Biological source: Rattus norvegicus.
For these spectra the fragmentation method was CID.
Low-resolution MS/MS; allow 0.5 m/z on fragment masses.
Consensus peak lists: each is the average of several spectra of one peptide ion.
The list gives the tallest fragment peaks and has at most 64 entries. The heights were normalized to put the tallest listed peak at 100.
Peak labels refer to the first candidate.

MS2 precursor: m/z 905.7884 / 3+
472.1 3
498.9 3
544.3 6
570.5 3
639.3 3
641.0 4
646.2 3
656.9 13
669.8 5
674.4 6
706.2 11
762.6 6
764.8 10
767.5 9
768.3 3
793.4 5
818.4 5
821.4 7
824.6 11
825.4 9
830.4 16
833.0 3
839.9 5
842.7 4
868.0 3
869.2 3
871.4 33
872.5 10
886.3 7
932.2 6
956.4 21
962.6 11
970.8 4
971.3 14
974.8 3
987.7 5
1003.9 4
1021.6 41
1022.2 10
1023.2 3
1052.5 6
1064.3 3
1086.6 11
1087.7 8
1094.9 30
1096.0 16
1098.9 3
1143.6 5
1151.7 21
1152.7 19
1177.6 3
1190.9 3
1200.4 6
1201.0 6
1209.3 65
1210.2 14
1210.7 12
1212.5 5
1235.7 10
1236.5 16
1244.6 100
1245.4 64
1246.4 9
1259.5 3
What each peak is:
- 544.3: y5
- 639.3: y6-H2O
- 674.4: b6
- 767.5: y7-H2O
- 793.4: y14^2
- 830.4: y23^3
- 871.4: y16^2
- 956.4: b9-H2O
- 971.3: y18^2
- 1021.6: y19^2
- 1094.9: y20^2
- 1151.7: y21^2
- 1209.3: y22^2
- 1235.7: y23-H2O^2
- 1244.6: y23^2
- 1259.5: b12
Top candidate: NIADLM[Oxidation]TQAGVEELDAENKIPTAQK
Assignment confidence: firm
Runners-up: nothing close
Modified residues: oxidation on M6; Molecular formula: C114H191N31O43S; Protein: Heat shock factor-binding protein 1 (Hsbp1, Q8K3X8); Position in protein: 51-75; Taxon: Rattus norvegicus; Order not fixed by the main ion series: N1-I2, Q8-A9, G10-V11, E13-I20, P21-K25